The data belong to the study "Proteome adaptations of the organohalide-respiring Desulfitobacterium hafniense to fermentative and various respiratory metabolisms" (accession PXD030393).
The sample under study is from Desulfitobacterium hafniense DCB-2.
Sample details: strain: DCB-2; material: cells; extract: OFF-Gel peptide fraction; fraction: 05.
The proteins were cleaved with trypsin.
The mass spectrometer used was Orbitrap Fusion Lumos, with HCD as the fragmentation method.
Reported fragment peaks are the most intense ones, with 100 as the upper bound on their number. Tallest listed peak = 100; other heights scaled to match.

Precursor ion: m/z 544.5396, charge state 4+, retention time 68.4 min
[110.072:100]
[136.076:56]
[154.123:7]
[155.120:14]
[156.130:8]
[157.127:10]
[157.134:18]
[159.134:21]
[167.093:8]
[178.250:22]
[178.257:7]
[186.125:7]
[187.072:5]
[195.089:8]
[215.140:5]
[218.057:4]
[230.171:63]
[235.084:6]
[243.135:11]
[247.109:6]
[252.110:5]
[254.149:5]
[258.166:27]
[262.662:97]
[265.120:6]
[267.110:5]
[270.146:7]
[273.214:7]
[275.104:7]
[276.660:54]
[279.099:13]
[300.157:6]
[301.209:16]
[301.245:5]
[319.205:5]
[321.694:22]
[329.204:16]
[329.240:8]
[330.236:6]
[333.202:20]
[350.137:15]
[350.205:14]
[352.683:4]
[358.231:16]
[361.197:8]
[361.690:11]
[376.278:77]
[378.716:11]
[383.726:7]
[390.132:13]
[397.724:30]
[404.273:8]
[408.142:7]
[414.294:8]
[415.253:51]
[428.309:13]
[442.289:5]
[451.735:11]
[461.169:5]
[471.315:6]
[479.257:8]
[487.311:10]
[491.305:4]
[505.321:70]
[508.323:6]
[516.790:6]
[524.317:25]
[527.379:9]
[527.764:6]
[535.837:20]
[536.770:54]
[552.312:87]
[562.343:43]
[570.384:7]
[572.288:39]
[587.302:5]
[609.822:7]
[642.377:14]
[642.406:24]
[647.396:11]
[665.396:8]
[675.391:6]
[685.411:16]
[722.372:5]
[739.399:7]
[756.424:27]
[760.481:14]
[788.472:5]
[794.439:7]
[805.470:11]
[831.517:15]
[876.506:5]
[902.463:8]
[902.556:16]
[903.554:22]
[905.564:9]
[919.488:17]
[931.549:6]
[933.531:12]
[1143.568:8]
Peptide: (tmt)-QGHLEYDALYNHEK(tmt) (confidence 99%)
Modified residues: a TMT 6/10/11-plex tag on the N-terminus and a TMT 6/10/11-plex tag on K14
Precursor mass error: +6.0 ppm
Bonds covered: 13 of 13
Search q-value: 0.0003
Measured neutral mass: 2174.129 Da
Fragment ions: 376.278 is y(1), 505.321 is y(2), 642.377 is y(3), 321.694 is y(3)++, 756.424 is y(4), 378.716 is y(4)++, 919.488 is y(5), 516.790 is y(6)++, 609.822 is y(8)++, 358.231 is b(1), 415.253 is b(2), 552.312 is b(3), 276.660 is b(3)++, 665.396 is b(4), 333.202 is b(4)++, 794.439 is b(5), 397.724 is b(5)++, 479.257 is b(6)++, 536.770 is b(7)++, 1143.568 is b(8), 572.288 is b(8)++, 487.311 is y(2)-H2O, 739.399 is y(4)-NH3, 902.463 is y(5)-NH3, 451.735 is y(5)-NH3++, 527.764 is b(7)-H2O++, 330.236 is a(1), 524.317 is a(3), 167.093 is internal-GH-CO, 187.072 is internal-DA, 195.089 is internal-GH, 215.140 is internal-LE-CO, 243.135 is internal-LE, 252.110 is internal-NH, 267.110 is internal-HE, 279.099 is internal-YD, 300.157 is internal-DAL, 350.137 is internal-YDA, 390.132 is internal-EYD-H2O, 408.142 is internal-EYD, 110.072 is H immonium, 136.076 is Y immonium, 230.171 is intact tag